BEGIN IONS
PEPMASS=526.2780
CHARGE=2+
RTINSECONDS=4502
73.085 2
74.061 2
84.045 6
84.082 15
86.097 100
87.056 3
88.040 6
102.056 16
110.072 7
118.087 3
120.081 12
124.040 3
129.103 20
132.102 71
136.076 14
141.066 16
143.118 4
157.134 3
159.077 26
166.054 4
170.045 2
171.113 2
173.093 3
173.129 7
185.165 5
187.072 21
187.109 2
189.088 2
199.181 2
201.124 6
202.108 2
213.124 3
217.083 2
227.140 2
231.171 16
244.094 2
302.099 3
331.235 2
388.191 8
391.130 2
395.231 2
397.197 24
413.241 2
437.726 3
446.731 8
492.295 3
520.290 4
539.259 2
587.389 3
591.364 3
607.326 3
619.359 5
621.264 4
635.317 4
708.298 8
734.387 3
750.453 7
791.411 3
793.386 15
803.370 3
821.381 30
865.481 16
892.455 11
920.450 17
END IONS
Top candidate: GEDYRSLVI [firm]
PTMs: none
Elemental formula: C46H74N12O16
Matched intensity: 67%
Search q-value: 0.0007
Protein: Synapsin-3 (SYN3, O14994)
Protein's organism: Homo sapiens
Neutral mass: 1050.541 Da
Marked peaks:
m/z 84.045: imm. E-H2O
m/z 86.097: imm. L/I
m/z 88.040: imm. D
m/z 102.056: imm. E
m/z 132.102: y1
m/z 136.076: imm. Y
m/z 159.077: a2
m/z 173.129: internal SL-CO
m/z 187.072: b2
m/z 201.124: internal SL
m/z 231.171: y2
m/z 302.099: b3
m/z 520.290: internal YRSL
m/z 587.389: y5
m/z 621.264: b5
m/z 708.298: b6
m/z 750.453: y6
m/z 793.386: a7
m/z 803.370: b7-H2O
m/z 821.381: b7
m/z 865.481: y7
m/z 892.455: a8
m/z 920.450: b8

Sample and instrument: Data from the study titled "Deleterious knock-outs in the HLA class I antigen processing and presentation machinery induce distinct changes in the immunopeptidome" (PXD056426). Sample species: Homo sapiens. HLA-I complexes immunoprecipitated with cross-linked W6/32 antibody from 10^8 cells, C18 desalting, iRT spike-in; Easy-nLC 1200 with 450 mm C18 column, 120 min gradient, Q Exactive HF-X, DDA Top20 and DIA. The sample: strain: HAP1; material: cultured cells; extract: HLA class I immunopeptides (W6/32 immunoprecipitation). Peptides analyzed as is, no protease digest. For these spectra the fragmentation method was HCD.